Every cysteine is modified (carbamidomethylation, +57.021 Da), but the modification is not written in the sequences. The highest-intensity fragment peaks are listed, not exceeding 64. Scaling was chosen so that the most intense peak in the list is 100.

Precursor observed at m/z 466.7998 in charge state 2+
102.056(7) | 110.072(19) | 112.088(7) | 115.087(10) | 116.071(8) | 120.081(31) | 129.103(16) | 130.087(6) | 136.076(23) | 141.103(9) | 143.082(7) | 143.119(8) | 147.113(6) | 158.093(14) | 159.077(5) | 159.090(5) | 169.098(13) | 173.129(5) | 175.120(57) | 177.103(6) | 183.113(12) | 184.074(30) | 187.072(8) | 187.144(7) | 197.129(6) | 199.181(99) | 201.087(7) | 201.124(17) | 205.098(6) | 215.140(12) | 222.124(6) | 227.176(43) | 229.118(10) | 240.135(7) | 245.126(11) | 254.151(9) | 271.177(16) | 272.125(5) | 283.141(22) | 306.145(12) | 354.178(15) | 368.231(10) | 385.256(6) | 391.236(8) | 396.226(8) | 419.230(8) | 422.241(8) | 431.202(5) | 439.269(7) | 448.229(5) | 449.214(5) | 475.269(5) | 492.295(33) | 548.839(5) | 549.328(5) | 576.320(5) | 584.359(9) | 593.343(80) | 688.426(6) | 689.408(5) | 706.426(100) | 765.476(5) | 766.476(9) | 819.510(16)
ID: LLITGFIR (prob. 99%)
PTMs: none
Elemental formula: C45H77N11O10
Intensity explained: 58%
Bond coverage: 5 of 7
Protein match: Riboflavin kinase (fmn1, Q6M923)
Protein's organism: Neurospora crassa
Measured neutral mass: 931.585 Da
Order taken from the database: G5-I7
Fragment matches: {"175.12": "y1", "492.30": "y4", "593.34": "y5", "706.43": "y6", "819.51": "y7", "227.18": "b2", "158.09": "y1-17", "271.18": "y2-17", "475.27": "y4-17", "576.32": "y5-17", "199.18": "a2", "159.08": "int. TG", "177.10": "int. GF-28", "187.14": "int. IT-28", "197.13": "int. IT-18", "205.10": "int. GF", "215.14": "int. IT", "306.15": "int. TGF", "419.23": "int. ITGF", "112.09": "immonium R-17", "120.08": "immonium F"}

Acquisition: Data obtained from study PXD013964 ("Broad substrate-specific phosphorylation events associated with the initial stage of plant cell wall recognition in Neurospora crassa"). The sample under study is from Neurospora crassa. Sample details: strain: FGSC 2489; genotype: wild type; medium: Vogel's salts, pre-grown on 2% sucrose; treatment: D-xylose; dose: 2 mM; time: 2 minute. The protease used was trypsin. For these measurements the instrument was Q Exactive.